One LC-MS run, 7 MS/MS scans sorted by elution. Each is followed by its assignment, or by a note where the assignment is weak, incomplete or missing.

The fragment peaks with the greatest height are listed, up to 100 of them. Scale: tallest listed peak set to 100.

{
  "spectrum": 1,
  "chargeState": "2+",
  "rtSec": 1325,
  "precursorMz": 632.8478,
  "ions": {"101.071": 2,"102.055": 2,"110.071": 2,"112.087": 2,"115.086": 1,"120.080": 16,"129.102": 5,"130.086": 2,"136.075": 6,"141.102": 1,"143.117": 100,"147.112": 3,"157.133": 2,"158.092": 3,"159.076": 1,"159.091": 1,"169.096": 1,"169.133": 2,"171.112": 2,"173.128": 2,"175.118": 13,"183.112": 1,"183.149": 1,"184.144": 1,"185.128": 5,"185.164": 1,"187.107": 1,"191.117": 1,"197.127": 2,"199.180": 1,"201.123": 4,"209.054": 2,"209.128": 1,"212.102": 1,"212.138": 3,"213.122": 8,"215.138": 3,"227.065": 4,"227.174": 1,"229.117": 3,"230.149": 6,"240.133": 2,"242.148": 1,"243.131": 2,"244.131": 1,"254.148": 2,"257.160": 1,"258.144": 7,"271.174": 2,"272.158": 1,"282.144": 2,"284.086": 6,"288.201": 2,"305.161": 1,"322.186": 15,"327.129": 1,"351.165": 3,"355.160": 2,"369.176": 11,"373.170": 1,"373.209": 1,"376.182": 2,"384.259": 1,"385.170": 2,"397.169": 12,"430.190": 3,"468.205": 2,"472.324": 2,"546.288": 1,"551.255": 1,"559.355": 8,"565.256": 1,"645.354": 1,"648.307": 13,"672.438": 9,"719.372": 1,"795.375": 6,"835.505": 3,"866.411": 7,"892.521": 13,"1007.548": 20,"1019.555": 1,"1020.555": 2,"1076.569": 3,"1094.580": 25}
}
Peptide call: [Carbamidomethyl]-ISDGYISALLR (prob. 85%) / none of these (prob. 15%)
Modified residues: carbamidomethylation on the N-terminus
Molecular formula: C56H93N15O18
Peak annotations:
112.087	imm(R-NH3)
136.075	imm(Y)
143.117	a1
157.133	int(AL-CO)
158.092	y1-NH3
159.076	int(SA)
171.112	b1
173.128	int(IS-CO)
175.118	y1
183.112	int(IS-H2O)
185.128	int(AL)
199.180	int(LL-CO)
201.123	int(IS)
227.174	int(LL)
230.149	a2
240.133	b2-H2O
254.148	int(ISA-H2O)
258.144	b2
271.174	y2-NH3
272.158	int(ISA)
288.201	y2
355.160	b3-H2O
373.170	b3
384.259	y3-NH3
430.190	b4
472.324	y4
559.355	y5
672.438	y6
835.505	y7
892.521	y8
1007.548	y9
1076.569	y10-H2O
1094.580	y10

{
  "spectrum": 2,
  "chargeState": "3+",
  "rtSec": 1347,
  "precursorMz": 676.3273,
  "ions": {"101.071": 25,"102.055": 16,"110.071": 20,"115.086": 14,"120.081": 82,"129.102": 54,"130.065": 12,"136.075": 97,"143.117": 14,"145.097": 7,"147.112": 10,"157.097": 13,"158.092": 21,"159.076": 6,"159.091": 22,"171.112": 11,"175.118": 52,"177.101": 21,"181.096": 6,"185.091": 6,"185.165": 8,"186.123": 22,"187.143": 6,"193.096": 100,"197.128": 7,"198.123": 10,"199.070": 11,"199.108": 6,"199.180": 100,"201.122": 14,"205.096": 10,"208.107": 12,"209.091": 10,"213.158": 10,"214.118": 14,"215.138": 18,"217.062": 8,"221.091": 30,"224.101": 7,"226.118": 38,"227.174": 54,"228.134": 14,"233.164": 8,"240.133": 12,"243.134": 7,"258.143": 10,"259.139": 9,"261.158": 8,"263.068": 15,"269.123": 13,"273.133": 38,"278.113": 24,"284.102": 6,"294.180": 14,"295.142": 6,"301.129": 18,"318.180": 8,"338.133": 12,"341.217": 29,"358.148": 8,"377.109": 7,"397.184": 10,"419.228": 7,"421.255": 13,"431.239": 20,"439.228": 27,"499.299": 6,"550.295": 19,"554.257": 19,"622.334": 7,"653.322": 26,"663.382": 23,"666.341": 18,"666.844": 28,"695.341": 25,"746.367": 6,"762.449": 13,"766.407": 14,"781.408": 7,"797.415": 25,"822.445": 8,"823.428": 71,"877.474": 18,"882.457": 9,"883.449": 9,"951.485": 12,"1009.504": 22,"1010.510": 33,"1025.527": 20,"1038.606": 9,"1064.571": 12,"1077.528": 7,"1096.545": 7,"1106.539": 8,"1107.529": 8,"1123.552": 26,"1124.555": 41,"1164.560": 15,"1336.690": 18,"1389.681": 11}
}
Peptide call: M[Oxidation]DNANKPSFQDVLEFVR via the M+1 peak (prob. 98%)
Modified residues: oxidation on M1
Molecular formula: C88H136N24O29S
Peak annotations:
101.071	imm(Q)
102.055	imm(E)
120.081	imm(F)
158.092	y1-NH3
175.118	y1
199.070	b2-CH4SO
263.068	b2
377.109	b3
421.255	y3
550.295	y4
663.382	y5
762.449	y6
781.408	y13-NH3++
877.474	y7
882.457	y15++
1336.690	y11

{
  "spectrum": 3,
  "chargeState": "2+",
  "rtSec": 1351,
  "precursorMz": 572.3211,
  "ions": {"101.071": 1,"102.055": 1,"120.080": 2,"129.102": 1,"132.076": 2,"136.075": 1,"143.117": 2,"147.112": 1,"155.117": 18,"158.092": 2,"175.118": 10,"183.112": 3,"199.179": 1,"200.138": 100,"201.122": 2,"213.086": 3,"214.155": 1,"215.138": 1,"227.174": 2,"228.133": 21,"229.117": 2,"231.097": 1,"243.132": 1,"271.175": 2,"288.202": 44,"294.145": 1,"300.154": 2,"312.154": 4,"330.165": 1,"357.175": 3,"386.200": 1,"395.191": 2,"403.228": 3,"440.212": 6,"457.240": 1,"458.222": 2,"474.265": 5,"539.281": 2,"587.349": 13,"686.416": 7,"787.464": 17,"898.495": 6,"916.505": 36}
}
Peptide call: [Carbamidomethyl]-GIETVLADLR (prob. 70%) / none of these (prob. 30%)
Peak annotations:
102.055	imm(E)
158.092	y1-NH3
175.118	y1
183.112	int(TV-H2O)
200.138	a2
201.122	int(TV)
213.086	int(ET-H2O)
215.138	int(IE-CO)
228.133	b2
229.117	int(DL)
231.097	int(ET)
243.132	int(IE)
271.175	y2-NH3
288.202	y2
300.154	int(LAD)
312.154	int(ETV-H2O)
330.165	int(ETV)
357.175	b3
386.200	y3-NH3
403.228	y3
440.212	b4-H2O
457.240	y4-NH3
458.222	b4
474.265	y4
539.281	b5-H2O
587.349	y5
686.416	y6
787.464	y7
898.495	y8-H2O
916.505	y8

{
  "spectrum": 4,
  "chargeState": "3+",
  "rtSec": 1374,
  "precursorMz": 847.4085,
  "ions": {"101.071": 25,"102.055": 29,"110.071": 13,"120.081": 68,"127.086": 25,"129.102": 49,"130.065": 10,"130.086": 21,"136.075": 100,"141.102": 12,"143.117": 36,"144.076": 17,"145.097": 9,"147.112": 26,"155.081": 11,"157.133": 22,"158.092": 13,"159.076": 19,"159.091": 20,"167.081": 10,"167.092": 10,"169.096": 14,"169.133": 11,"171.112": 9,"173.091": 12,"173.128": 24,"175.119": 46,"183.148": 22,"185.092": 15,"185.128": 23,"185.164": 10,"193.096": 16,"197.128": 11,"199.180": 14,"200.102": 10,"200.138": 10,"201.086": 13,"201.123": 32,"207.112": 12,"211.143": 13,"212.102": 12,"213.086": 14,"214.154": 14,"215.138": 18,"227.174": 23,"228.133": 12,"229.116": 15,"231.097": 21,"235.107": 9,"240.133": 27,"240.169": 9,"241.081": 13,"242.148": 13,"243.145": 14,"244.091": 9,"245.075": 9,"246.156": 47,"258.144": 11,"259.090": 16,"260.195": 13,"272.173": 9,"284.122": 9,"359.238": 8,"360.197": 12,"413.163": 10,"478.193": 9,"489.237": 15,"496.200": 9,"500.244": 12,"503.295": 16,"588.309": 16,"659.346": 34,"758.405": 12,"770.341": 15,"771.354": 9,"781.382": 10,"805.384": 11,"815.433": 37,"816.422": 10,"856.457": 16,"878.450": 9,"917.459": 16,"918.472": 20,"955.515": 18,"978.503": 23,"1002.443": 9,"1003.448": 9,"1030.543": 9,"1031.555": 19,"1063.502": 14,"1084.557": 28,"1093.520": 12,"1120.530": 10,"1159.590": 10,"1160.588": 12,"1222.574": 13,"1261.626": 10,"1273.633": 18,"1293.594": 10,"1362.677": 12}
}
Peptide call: LRDN[Deamidated]GVTVVEYAEDYGVAVEQGR (prob. 95%)
Modified residues: deamidation on N4
Molecular formula: C109H170N30O40
Peak annotations:
101.071	imm(Q)
102.055	imm(E)
127.086	b2-NH3++
136.075	imm(Y)
158.092	y1-NH3
175.119	y1
228.133	int(GVA)
240.133	int(GVT-H2O)
258.144	int(GVT)
360.197	y3
489.237	y4
500.244	b4
588.309	y5
659.346	y6
758.405	y7
815.433	y8
856.457	b8
955.515	b9
978.503	y9
1084.557	b10
1093.520	y10
1222.574	y11
1293.594	y12

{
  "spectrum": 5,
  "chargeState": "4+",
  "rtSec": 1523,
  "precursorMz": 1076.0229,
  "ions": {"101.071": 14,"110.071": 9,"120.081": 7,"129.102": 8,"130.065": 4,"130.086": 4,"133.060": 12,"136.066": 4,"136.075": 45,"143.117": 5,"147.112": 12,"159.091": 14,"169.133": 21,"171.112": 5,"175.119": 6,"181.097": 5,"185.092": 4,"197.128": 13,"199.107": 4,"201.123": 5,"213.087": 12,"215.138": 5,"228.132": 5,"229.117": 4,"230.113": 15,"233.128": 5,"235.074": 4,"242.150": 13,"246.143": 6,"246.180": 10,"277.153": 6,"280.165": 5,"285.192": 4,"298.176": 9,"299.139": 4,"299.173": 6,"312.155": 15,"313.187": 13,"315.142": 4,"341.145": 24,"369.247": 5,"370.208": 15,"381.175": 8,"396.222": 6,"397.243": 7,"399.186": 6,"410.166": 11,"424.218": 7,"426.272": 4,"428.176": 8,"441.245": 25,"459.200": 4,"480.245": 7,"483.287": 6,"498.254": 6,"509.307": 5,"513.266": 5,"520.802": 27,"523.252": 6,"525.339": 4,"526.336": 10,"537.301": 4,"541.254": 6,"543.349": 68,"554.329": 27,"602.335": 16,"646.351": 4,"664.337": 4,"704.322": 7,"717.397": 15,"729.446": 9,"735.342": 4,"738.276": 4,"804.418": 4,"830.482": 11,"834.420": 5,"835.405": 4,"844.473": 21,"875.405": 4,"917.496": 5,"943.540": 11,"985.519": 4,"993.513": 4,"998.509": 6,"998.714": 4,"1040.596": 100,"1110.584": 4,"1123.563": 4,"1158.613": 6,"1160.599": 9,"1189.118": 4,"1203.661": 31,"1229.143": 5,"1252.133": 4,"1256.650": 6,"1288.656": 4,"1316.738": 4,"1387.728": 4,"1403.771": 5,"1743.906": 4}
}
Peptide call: AGIQAIYLSGWQVAADNNSAESM[Oxidation]YPDQSLYPVDSVPTVVK via the M+1 peak (prob. 95%)
Modified residues: oxidation on M23
Molecular formula: C191H291N47O64S
Peak annotations:
101.071	a2
129.102	y1-H2O
130.086	y1-NH3
136.075	imm(Y)
143.117	int(GI-CO)
147.112	y1
159.091	imm(W)
169.133	int(PV-CO)
171.112	int(GI)
181.097	int(PT-H2O)
185.092	int(PD-CO)
197.128	int(PV)
199.107	int(PT)
201.123	int(LS)
213.087	int(PD)
215.138	y4-NH3++
228.132	int(QV)
235.074	int(SM[Oxidation])
242.150	b3
246.180	y2
277.153	int(IY)
280.165	int(VPT-H2O)
298.176	int(VPT)
299.173	int(GIQ)
312.155	int(PVD)
313.187	int(IQA)
315.142	int(WQ)
341.145	int(PDQ)
370.208	b4
397.243	int(VPTV)
399.186	int(PVDS)
424.218	b5-NH3
426.272	int(IQAI)
428.176	int(PDQS)
441.245	b5
459.200	int(SGWQ)
498.254	int(PVDSV)
520.802	y10++
525.339	y5-H2O
526.336	a6
537.301	b6-NH3
543.349	y5
554.329	b6
602.335	y11++
704.322	int(PDQSLY)
717.397	b7
729.446	y7
830.482	b8
844.473	y8
917.496	b9
943.540	y9
1040.596	y10
1160.599	b11
1203.661	y11
1288.656	b12
1316.738	y12
1387.728	b13
1403.771	y13
1743.906	y16

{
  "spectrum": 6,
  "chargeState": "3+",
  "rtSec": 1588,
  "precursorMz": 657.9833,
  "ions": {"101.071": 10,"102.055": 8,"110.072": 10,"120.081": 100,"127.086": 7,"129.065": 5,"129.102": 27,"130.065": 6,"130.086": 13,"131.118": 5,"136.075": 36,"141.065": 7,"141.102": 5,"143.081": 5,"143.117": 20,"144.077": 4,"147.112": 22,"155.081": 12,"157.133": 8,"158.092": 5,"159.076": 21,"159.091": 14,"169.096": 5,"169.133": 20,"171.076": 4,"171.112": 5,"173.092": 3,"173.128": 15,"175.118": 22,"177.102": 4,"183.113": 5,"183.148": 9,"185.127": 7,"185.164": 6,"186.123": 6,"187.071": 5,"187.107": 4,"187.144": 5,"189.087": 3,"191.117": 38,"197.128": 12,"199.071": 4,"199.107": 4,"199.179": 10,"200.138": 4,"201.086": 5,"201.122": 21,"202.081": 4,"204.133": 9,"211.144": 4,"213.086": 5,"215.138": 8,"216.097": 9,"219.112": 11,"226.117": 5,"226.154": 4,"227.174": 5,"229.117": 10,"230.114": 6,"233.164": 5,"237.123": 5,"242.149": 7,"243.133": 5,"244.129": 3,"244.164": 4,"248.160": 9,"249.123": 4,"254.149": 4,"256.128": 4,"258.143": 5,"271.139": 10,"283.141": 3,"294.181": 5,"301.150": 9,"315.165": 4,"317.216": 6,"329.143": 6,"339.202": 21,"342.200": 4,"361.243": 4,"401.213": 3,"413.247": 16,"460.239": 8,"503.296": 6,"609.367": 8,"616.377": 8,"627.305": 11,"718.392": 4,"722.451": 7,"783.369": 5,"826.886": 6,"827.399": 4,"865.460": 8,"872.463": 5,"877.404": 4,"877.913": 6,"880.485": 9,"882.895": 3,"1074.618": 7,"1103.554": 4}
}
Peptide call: AFTSEEFTH[Carbamidomethyl]FLEDLTK (prob. 45%) / AFTSE[Carbamidomethyl]EFTHFLEDLTK (prob. 15%) / AFTSEE[Carbamidomethyl]FTHFLEDLTK (prob. 15%) / none of these (prob. 25%)
Peak annotations (top candidate):
102.055	imm(E)
110.072	imm(H)
120.081	imm(F)
129.102	y1-H2O
130.086	y1-NH3
147.112	y1
191.117	a2
219.112	b2
248.160	y2
361.243	y3
718.392	y6
783.369	y12++
826.886	y13++
865.460	y7
877.404	y14++
877.913	y14++ isotope

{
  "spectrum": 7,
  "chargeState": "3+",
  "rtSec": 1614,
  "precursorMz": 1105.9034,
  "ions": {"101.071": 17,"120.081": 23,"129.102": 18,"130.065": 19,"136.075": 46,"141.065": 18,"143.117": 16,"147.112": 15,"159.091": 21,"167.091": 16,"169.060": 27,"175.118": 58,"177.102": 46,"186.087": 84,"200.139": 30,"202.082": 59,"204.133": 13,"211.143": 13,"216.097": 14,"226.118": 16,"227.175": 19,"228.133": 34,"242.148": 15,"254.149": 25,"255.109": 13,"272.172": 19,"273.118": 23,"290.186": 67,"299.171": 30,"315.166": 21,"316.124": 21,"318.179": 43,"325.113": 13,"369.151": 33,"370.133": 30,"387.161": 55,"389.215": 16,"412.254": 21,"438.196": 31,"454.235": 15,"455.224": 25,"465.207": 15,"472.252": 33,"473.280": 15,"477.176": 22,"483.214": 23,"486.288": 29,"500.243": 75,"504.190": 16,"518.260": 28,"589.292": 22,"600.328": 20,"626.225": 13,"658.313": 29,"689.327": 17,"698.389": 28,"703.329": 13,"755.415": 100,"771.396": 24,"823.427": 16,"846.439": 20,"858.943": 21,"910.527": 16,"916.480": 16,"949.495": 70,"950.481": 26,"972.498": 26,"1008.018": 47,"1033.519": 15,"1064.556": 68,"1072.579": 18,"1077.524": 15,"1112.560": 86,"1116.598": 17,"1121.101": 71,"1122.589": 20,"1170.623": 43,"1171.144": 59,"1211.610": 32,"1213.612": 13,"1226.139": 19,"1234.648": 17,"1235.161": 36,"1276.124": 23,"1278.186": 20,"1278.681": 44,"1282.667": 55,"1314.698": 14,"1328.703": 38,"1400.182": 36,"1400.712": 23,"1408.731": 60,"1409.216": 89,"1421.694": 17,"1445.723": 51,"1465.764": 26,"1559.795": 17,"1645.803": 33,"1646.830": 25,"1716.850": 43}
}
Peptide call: ANSNIC[Carbamidomethyl]TSQVLLANIASLYAVYH[Carbamidomethyl]GPQGLQR (prob. 90%)
Modified residues: carbamidomethylation on C6 and carbamidomethylation on H23
Molecular formula: C144H231N43O45S
Peak annotations:
101.071	imm(Q)
136.075	imm(Y)
169.060	b2-NH3
175.118	y1
186.087	b2
200.139	int(NI-CO)
202.082	int(NS)
216.097	int(SQ)
226.118	int(PQ)
227.175	int(LL)
228.133	int(NI)
242.148	int(LQ)
255.109	b3-H2O
273.118	b3
299.171	int(LAN)
315.166	int(SNI)
316.124	int(NSN)
369.151	b4-H2O
370.133	b4-NH3
387.161	b4
412.254	int(LLAN)
472.252	a5
473.280	y4
477.176	int(C[Carbamidomethyl]TSQ)
483.214	b5-NH3
500.243	b5
698.389	y6
755.415	y7
771.396	y13-NH3++
823.427	y14++
858.943	y15++
949.495	y8
972.498	y17++
1008.018	y18++
1064.556	y19++
1112.560	y9
1121.101	y20++
1170.623	y21++
1211.610	y10
1226.139	y22-NH3++
1234.648	y22++
1278.186	y23++
1278.681	y23++ isotope
1282.667	y11
1328.703	y24++
1400.182	y25-NH3++
1408.731	y25++
1445.723	y12
1645.803	y14
1716.850	y15

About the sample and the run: The sample was digested using trypsin. Acquisition details: instrument Q Exactive HF, fragmentation HCD.